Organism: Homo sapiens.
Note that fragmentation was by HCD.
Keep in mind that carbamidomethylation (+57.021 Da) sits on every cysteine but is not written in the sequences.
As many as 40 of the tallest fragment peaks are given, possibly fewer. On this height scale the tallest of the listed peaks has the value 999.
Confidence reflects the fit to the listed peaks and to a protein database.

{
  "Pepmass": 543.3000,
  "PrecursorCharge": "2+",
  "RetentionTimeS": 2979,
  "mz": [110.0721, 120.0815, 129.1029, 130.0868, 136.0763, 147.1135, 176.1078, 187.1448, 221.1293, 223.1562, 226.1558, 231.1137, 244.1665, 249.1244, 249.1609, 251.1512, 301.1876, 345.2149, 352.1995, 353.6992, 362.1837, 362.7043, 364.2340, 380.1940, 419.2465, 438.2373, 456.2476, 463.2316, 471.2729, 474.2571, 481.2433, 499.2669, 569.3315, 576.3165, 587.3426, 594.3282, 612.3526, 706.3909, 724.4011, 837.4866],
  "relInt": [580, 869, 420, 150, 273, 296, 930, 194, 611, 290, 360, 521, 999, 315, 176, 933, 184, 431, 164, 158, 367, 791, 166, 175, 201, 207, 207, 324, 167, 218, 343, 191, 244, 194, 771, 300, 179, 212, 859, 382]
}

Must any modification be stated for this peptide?
Nope.

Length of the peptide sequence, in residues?
Residue count: 9.

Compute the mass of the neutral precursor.
Result 1084.585 Da; calc: (m/z − 1.00728) × 2.

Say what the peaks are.
110.07 immonium H | 120.08 immonium F | 129.10 y1-H2O+ | 130.09 y1-NH3+ | 147.11 y1+ | 221.13 a2+ | 223.16 internal-LH-CO | 226.16 y2-H2O+ | 231.11 b2-H2O+ | 244.17 y2+ | 249.12 b2+ | 251.15 internal-LH | 345.21 y3+ | 352.20 internal-TLH | 353.70 y6-H2O++ | 362.18 internal-HLE-H2O | 362.70 y6++ | 364.23 internal-LHL | 380.19 internal-HLE | 419.25 y7++ | 456.25 y4-H2O+ | 471.27 a4+ | 474.26 y4+ | 481.24 internal-HLET | 499.27 b4+ | 569.33 y5-H2O+ | 587.34 y5+ | 612.35 b5+ | 706.39 y6-H2O+ | 724.40 y6+ | 837.49 y7+

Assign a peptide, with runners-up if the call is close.
FTLHLETPK (90%)

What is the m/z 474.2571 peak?
That's y4+ at m/z 474.2571, in other words the last 4 residues (ETPK), charge 1+.